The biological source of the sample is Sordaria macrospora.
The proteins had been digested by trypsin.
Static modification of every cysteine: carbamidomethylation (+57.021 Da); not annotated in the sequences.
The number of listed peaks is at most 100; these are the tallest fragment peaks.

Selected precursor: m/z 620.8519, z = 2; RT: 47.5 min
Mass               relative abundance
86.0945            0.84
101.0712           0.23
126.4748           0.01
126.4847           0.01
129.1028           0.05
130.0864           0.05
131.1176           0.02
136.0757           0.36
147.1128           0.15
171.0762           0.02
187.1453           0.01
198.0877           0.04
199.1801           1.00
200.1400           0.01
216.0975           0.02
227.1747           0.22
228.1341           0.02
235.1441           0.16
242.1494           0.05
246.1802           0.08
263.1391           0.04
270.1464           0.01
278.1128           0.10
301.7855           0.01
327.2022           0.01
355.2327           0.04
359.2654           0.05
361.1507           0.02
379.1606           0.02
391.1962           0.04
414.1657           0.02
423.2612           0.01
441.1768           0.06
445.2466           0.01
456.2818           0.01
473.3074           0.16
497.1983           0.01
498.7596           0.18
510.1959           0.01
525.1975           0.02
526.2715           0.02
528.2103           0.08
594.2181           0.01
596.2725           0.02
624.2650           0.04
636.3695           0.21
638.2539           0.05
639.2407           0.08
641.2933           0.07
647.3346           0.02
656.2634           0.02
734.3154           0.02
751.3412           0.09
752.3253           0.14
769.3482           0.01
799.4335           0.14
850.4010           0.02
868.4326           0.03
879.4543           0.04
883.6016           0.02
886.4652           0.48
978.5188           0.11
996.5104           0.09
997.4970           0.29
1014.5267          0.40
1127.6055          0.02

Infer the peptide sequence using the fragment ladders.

Precursor m/z 620.8519 at 2+ works out to 1239.689 Da neutral mass.

Reading from the C-terminal end, the y series starts at water plus a proton (19.018):
y1 147.1128: +128.0950 = K
y2 246.1802: +99.0674 = V
y3 359.2654: +113.0852 = L/I
y4 473.3074: +114.0420 = N
y5 636.3695: +163.0621 = Y
y6 799.4335: +163.0640 = Y
y7 886.4652: +87.0317 = S
y8 1014.5267: +128.0615 = Q
y9 1127.6055: +113.0788 = L/I
Gap between the last y ion and the whole peptide (MH+): 113.09 = L/I

Series: b; read from: N-terminus; start: a proton (1.007):
b2 227.1747: +226.1674 = a gap consistent with L/I + L/I
b3 355.2327: +128.0580 = Q

The match is the peptide LIQSYYNIVK. Its calculated mass is 1239.686 Da. Caveat: nothing in these steps tells L from I.

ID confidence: 99%
Identified fragments: 147.1128: y1, 246.1802: y2, 359.2654: y3, 473.3074: y4, 636.3695: y5, 799.4335: y6, 886.4652: y7, 1014.5267: y8, 1127.6055: y9, 227.1747: b2, 355.2327: b3, 129.1028: y1-H2O, 130.0864: y1-NH3, 456.2818: y4-NH3, 996.5104: y8-H2O, 997.4970: y8-NH3, 498.7596: y8-H2O^2+, 199.1801: a2, 198.0877: int QS-H2O, 200.1400: int NI-CO, 216.0975: int QS, 228.1341: int NI, 242.1494: int IQ, 278.1128: int YN, 327.2022: int NIV, 361.1507: int QSY-H2O, 379.1606: int QSY, 391.1962: int YNI, 414.1657: int SYY, 441.1768: int YYN, 528.2103: int SYYN, 86.0945: immonium L/I, 101.0712: immonium Q, 136.0757: immonium Y